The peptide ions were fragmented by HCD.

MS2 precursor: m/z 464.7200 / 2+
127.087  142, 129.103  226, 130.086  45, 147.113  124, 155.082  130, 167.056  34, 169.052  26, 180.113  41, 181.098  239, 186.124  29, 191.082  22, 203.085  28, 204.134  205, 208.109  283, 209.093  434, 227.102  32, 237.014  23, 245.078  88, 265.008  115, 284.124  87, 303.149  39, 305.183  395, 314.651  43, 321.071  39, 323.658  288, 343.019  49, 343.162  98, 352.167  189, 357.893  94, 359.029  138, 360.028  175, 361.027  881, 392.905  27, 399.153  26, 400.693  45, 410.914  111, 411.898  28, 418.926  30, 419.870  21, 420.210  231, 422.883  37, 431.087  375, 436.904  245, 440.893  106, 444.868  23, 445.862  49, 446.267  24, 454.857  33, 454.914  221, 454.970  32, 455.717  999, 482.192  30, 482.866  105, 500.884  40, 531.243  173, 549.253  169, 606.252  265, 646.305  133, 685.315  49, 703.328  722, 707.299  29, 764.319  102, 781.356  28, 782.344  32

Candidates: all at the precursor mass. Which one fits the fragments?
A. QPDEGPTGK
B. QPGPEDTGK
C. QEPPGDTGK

Option: B; peptide: QPGPEDTGK. b and y ions matched to peaks: 7 for A, 10 for B and 6 for C.

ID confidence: 0.90
Explained peaks: 455.717 (p-H2O²⁺); 703.328 (y7); 209.093 (b2-NH3); 305.183 (y3); 323.658 (y6²⁺); 208.109 (b2-H2O); 606.252 (b6-H2O); 420.210 (y4); 129.103 (y1-H2O); 204.134 (y2); 352.167 (y7²⁺); 531.243 (y5-H2O); 549.253 (y5); 127.087 (internal PG-CO); 646.305 (y6); 155.082 (internal PG); 147.113 (y1); 764.319 (b8-H2O); 343.162 (y7-H2O²⁺); 245.078 (internal ED); 284.124 (internal GPE); 685.315 (y7-H2O); 400.693 (y8²⁺); 130.086 (y1-NH3); 314.651 (y6-H2O²⁺); 227.102 (internal PE); 186.124 (y2-H2O); 707.299 (b7-H2O); 399.153 (internal GPED)